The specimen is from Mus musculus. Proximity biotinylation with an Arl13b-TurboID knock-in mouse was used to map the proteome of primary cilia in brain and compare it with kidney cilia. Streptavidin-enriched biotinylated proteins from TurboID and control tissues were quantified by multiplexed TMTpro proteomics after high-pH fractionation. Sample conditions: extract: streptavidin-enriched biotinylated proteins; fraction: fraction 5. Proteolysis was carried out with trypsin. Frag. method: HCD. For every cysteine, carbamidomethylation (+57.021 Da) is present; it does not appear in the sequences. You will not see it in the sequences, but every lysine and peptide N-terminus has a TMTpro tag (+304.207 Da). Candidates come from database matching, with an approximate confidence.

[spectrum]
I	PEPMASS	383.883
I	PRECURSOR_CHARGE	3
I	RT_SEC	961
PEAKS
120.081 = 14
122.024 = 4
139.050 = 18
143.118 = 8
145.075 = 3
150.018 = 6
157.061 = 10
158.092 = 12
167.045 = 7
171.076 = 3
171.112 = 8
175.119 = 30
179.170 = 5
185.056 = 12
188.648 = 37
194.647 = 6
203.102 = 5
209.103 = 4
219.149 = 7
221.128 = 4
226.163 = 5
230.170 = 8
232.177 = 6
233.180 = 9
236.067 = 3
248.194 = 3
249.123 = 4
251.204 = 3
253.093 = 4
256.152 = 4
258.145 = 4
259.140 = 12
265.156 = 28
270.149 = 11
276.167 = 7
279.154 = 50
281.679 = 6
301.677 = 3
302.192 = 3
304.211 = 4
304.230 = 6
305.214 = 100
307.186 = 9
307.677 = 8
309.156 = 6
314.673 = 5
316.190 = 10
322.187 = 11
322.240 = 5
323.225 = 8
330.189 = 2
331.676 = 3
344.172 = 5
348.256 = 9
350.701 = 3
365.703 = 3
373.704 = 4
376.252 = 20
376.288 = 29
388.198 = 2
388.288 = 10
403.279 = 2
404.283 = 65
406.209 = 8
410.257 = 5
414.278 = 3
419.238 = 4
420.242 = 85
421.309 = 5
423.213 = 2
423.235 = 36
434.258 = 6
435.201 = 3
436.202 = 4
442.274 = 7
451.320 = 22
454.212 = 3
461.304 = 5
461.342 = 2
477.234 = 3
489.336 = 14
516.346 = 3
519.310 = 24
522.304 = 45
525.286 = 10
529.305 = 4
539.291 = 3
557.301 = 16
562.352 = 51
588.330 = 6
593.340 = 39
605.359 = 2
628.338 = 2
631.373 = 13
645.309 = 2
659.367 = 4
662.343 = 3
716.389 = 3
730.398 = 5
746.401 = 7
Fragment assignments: 120.081 -> F immonium, 158.092 -> y1-NH3, 175.119 -> y1, 259.140 -> y2-NH3, 270.149 -> b2-H2O++, 276.167 -> y2, 279.154 -> b2++, 305.214 -> tag ion, 314.673 -> b3++, 365.703 -> y6++, 406.209 -> y3-NH3, 420.242 -> b1, 423.235 -> y3, 522.304 -> y4, 529.305 -> a2, 539.291 -> b2-H2O, 557.301 -> b2, 593.340 -> y5, 628.338 -> b3, 730.398 -> y6
Likeliest peptide: DHAVFTR
Match confidence: 99%
Modifications: only the fixed ones | Chemical formula: C45[13C]7H81N13[15N]2O14 | Bond coverage: 6 of 6 | Source protein: DnaJ homolog subfamily A member 1 (Dnaja1, P63037) | Position in protein: 247-253 | Organism: Mus musculus | Measured neutral mass: 1148.627 Da | Order not fixed by the main ion series: none